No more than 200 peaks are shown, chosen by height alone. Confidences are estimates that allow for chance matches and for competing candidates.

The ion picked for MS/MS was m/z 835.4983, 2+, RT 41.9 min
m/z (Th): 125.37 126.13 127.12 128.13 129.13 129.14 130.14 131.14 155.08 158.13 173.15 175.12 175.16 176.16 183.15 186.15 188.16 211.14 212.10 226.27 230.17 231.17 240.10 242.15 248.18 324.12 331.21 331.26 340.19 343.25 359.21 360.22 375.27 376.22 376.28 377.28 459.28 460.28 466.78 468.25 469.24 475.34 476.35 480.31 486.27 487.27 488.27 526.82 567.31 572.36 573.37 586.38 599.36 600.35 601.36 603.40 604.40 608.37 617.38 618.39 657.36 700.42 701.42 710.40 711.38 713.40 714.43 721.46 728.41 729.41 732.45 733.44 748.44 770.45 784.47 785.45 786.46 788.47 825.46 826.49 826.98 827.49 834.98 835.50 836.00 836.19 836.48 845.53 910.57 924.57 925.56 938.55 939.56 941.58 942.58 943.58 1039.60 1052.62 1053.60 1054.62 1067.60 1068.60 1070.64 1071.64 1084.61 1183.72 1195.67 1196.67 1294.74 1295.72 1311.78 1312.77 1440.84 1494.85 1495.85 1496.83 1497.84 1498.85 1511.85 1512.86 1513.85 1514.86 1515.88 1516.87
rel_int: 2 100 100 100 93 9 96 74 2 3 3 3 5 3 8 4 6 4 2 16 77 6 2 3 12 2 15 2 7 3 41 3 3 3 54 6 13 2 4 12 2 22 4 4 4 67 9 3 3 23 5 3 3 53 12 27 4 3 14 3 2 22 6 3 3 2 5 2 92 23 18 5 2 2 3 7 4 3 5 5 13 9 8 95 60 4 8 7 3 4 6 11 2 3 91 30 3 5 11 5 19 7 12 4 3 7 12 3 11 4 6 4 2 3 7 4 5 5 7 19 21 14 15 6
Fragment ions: 126.13 [reporter ion], 127.12 [reporter ion], 128.13 [reporter ion], 129.13 [reporter ion], 129.14 [reporter ion], 130.14 [reporter ion], 131.14 [reporter ion], 183.15 [int(PL-CO)], 211.14 [int(PL)], 230.17 [tag ion], 231.17 [tag ion isotope], 331.21 [a(1)], 340.19 [int(PLE)], 359.21 [b(1)], 360.22 [b(1) isotope], 376.28 [y(1)], 377.28 [y(1) isotope], 459.28 [a(2)], 460.28 [a(2) isotope], 468.25 [int(QPLE)], 475.34 [y(2)], 476.35 [y(2) isotope], 487.27 [b(2)], 488.27 [b(2) isotope], 526.82 [y(7)-H2O^2+], 567.31 [int(PLEQV)], 572.36 [a(3)], 573.37 [a(3) isotope], 586.38 [y(3)-NH3], 600.35 [b(3)], 601.36 [b(3) isotope], 603.40 [y(3)], 604.40 [y(3) isotope], 700.42 [a(4)], 701.42 [a(4) isotope], 710.40 [b(4)-H2O], 711.38 [b(4)-NH3], 714.43 [y(4)-H2O], 728.41 [b(4)], 729.41 [b(4) isotope], 732.45 [y(4)], 825.46 [b(5)], 826.49 [precursor-H2O^2+], 826.98 [precursor-NH3^2+], 827.49 [precursor-NH3^2+ isotope], 835.50 [precursor^2+], 836.00 [precursor^2+ isotope], 845.53 [y(5)], 924.57 [y(6)-H2O], 925.56 [y(6)-NH3], 938.55 [b(6)], 939.56 [b(6) isotope], 942.58 [y(6)], 943.58 [y(6) isotope], 1039.60 [a(7)], 1052.62 [y(7)-H2O], 1053.60 [y(7)-NH3], 1067.60 [b(7)], 1068.60 [b(7) isotope], 1070.64 [y(7)], 1071.64 [y(7) isotope], 1183.72 [y(8)], 1195.67 [b(8)], 1196.67 [b(8) isotope], 1294.74 [b(9)], 1311.78 [y(9)]
Proposed peptides:
* [TMT6plex]-EQLQPLEQVK[TMT6plex] | very high
Mass error: +0.3 ppm | Backbone bonds with an ion: 9 of 9

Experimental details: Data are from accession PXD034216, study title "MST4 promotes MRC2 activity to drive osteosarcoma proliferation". Sample: Homo sapiens. Sample conditions: strain: SaOS-2; material: osteosarcoma cells; tmt mix: MST4 overexpression and empty vector control, three replicates each. Proteolysis: trypsin. The measurements used Orbitrap Fusion as the mass spectrometer and HCD for fragmentation.